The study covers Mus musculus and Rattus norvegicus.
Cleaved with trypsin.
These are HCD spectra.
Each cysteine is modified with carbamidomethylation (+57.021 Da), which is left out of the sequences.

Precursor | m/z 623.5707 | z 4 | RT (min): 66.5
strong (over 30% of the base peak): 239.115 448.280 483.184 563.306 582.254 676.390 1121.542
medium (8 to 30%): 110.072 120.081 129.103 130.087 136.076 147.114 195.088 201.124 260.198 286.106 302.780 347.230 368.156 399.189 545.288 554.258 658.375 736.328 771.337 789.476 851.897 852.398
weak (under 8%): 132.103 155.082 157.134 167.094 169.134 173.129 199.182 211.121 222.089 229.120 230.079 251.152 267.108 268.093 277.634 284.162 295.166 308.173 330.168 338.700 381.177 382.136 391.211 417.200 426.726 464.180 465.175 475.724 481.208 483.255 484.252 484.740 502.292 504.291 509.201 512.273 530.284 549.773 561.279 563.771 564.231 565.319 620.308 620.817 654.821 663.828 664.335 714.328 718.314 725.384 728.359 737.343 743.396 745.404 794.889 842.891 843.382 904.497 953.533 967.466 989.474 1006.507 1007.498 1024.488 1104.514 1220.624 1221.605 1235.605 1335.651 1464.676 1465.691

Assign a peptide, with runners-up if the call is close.
THEDVPGPVGHLSFNDILDTSLK
Probability correct: 99%
Other contenders: nothing close

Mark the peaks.
- 110.072: imm(H)
- 120.081: imm(F)
- 129.103: y_1-H2O
- 130.087: y_1-NH3
- 147.114: y_1
- 155.082: int. PG
- 167.094: int. GH-CO
- 173.129: int. LS-CO
- 195.088: int. GH
- 201.124: int. LS
- 211.121: a_2
- 229.120: int. DI
- 230.079: int. ND
- 239.115: b_2
- 251.152: int. HL
- 260.198: y_2
- 267.108: int. HE
- 308.173: int. GHL
- 330.168: int. LDT
- 338.700: y_6²⁺
- 347.230: y_3
- 368.156: b_3
- 382.136: int. HED
- 391.211: int. PVGH
- 417.200: b_8²⁺
- 448.280: y_4
- 464.180: int. SFND
- 465.175: b_4-H2O
- 481.208: int. HEDV
- 483.184: b_4
- 504.291: int. PVGHL
- 545.288: y_5-H2O
- 554.258: a_5
- 563.306: y_5
- 563.771: b_11²⁺
- 582.254: b_5
- 620.308: b_12²⁺
- 654.821: b_13-H2O²⁺
- 658.375: y_6-H2O
- 663.828: b_13²⁺
- 664.335: b_13²⁺ isotope
- 676.390: y_6
- 718.314: b_7-H2O
- 728.359: b_14-H2O²⁺
- 736.328: b_7
- 789.476: y_7
- 842.891: b_16-H2O²⁺
- 843.382: b_16-NH3²⁺
- 851.897: b_16²⁺
- 852.398: b_16²⁺ isotope
- 904.497: y_8
- 989.474: b_10
- 1221.605: b_12-H2O
- 1235.605: y_11-NH3

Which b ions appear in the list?
b2, b3, b4, b5, b7, b8, b10, b11, b12, b13 and b16.

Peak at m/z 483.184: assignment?
The m/z 483.184 peak is b_4, meaning the first 4 residues (THED), charge 1+.

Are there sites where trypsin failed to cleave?
It has none.